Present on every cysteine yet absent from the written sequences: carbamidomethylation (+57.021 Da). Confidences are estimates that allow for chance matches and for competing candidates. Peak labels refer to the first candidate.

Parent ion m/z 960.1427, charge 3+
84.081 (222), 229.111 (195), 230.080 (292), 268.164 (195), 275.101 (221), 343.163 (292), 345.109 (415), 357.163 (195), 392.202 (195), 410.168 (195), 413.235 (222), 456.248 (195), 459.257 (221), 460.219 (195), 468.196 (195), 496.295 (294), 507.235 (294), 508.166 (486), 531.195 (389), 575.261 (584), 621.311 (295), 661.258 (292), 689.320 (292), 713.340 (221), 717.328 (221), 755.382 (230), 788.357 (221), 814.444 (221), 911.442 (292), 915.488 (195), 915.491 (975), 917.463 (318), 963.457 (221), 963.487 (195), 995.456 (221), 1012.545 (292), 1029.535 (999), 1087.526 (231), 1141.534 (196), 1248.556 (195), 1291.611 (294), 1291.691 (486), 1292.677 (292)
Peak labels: 915.488 -> y8; 1029.535 -> y9; 230.080 -> b2; 345.109 -> b3; 508.166 -> b4; 717.328 -> b6-NH3; 84.081 -> imm. K-NH3
Candidates:
- NDDYLILDAVNNQVYVNPTNEVIDK (possible, 60%)

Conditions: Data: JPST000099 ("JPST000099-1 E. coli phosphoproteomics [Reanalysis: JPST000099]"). The sample was sourced from Escherichia coli. Sample details: extract: phosphopeptide enrichment. Cleavage enzyme: trypsin. Spectrometer: TripleTOF 5600.